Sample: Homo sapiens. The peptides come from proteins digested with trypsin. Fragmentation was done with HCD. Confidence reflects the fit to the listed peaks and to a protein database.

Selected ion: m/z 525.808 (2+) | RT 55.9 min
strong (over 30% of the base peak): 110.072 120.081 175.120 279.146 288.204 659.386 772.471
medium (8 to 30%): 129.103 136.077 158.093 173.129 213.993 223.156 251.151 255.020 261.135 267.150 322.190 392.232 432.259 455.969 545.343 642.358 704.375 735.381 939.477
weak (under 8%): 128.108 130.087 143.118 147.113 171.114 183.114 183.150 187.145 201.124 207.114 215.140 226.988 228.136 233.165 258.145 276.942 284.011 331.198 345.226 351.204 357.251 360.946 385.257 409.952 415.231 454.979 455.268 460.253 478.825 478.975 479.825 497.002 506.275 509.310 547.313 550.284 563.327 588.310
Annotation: 110.07 [imm(H)], 158.09 [y(1)-NH3], 173.13 [IS-CO internal], 175.12 [y(1)], 183.11 [IS-H2O internal], 201.12 [IS internal], 228.14 [IN internal], 251.15 [a(2)], 258.15 [ISG internal], 261.14 [b(2)-H2O], 279.15 [b(2)], 288.20 [y(2)], 345.23 [y(3)], 392.23 [b(3)], 415.23 [y(4)-NH3], 432.26 [y(4)], 455.27 [y(8) 2+], 506.28 [b(4)], 545.34 [y(5)], 642.36 [y(6)-NH3], 659.39 [y(6)], 772.47 [y(7)]
Likeliest peptide: (ac)-VHINISGLR [very strong]
Molecular formula: C46H79N15O13
Calculated mass: 1049.5982 Da
Intensity explained: 62%
Cleavages seen: 8 of 8
Taxon: Homo sapiens
Neutral mass: 1049.601 Da
Order taken from the database: none
Looks chimeric with: IGFFQGDIR/2 at m/z 526.78, with 171.11 [b(2)], 460.25 [y(4)], 588.31 [y(5)], 735.38 [y(6)], 939.48 [y(8)]